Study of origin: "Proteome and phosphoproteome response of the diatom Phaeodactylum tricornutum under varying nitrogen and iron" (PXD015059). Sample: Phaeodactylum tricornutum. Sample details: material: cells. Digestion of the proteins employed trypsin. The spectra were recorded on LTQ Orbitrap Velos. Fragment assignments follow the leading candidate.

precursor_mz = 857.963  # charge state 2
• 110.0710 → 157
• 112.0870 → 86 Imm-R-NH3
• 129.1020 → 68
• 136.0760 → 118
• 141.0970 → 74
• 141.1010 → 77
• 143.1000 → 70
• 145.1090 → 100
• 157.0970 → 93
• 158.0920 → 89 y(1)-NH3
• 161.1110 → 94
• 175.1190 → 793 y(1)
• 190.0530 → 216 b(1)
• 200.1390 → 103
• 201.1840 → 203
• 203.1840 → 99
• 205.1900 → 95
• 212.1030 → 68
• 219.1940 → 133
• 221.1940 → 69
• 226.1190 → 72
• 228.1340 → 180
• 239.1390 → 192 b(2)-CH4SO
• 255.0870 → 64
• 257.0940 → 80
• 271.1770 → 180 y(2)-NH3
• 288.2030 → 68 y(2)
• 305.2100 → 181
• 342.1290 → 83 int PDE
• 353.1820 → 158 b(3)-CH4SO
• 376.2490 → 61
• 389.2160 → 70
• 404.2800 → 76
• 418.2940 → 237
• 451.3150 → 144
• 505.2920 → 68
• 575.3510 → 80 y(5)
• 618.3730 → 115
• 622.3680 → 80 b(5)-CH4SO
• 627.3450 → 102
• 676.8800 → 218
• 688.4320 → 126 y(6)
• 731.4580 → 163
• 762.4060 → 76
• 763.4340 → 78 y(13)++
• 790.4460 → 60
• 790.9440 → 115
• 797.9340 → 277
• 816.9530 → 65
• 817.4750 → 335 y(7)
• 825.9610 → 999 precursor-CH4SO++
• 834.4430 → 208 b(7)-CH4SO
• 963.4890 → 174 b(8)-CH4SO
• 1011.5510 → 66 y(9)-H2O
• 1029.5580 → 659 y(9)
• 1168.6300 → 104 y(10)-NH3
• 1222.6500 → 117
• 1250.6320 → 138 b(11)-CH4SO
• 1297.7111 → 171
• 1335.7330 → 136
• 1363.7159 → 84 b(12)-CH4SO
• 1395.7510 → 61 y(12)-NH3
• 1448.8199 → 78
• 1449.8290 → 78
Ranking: {"[Acetyl]-M[Oxidation]INIRPDEISSIIR": "99%"}
PTMs: acetylation on the N-terminus and oxidation on M1 | Calculated mass: 1713.9084 Da | Explained intensity: 52% | Cleavages seen: 7 of 13 | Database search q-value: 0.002 | Source protein: ATP synthase subunit alpha, chloroplastic (atpA, A0T0F1) | Neutral mass: 1713.911 Da | Order not fixed by the main ion series: I2-R5, P6-D7, S10-I12